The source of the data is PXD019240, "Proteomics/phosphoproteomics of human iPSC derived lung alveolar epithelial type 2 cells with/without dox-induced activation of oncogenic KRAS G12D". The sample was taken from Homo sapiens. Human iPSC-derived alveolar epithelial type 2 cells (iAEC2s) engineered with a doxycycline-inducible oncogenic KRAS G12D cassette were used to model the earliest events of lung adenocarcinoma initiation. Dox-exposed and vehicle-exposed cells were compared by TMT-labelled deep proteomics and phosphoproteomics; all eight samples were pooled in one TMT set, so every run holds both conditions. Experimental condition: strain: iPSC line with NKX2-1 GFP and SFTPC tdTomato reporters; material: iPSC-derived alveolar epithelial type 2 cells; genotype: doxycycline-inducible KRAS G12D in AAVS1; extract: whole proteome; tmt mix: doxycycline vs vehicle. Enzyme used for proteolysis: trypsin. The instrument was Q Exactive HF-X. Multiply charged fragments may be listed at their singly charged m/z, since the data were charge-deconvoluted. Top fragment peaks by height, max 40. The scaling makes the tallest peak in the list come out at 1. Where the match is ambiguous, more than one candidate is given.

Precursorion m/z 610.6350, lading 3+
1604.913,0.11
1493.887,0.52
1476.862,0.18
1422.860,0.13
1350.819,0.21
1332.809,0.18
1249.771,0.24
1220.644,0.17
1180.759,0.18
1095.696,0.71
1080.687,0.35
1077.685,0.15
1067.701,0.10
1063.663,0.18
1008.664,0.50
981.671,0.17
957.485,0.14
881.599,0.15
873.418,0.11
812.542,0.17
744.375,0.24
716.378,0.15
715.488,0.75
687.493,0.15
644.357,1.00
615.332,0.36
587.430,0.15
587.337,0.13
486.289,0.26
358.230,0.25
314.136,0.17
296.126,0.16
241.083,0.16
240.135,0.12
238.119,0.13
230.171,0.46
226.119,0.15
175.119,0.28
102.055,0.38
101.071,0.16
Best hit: (tmt)-GAQEEEPTDPQLMR (0.99)
Monoisotopic mass: 1828.8828 Da | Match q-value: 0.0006 | Source protein: Pre-B-cell leukemia transcription factor 1 (PBX1, P40424) | Protein positions: 94-107 | Protein's organism: Homo sapiens
Fragment matches: 644.357 y5 | 230.171 whole tag | 102.055 immonium E | 615.332 b4 | 175.119 y1 | 486.289 b3 | 358.230 b2 | 744.375 b5 | 314.136 internal PTD | 296.126 internal PTD-H2O | 101.071 immonium Q | 716.378 a5 | 957.485 y8 | 587.337 a4 | 873.418 b6